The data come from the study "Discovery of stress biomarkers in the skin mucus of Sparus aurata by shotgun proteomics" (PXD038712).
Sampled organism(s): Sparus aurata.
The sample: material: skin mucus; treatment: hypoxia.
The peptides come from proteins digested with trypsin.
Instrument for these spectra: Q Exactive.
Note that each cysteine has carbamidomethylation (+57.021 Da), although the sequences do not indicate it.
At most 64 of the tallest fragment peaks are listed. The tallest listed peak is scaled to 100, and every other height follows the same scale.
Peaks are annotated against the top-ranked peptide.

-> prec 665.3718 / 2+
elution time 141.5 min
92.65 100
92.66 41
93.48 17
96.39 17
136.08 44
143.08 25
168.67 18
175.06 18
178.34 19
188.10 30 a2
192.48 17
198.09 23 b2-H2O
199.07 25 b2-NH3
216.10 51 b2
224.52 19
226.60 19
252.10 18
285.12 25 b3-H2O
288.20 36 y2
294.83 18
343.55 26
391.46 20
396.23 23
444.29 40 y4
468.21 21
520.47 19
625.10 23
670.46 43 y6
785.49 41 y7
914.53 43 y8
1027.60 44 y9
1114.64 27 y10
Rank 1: NTSLEDLLGVLR [99%]
Modified residues: none | Molecular formula: C57H100N16O20 | Calculated mass: 1328.7300 Da | Precursor error: -0.7 ppm | Matched intensity: 45% | Protein: Desmoplakin b (LOC115591463, A0A671W225) | Residues: 434-445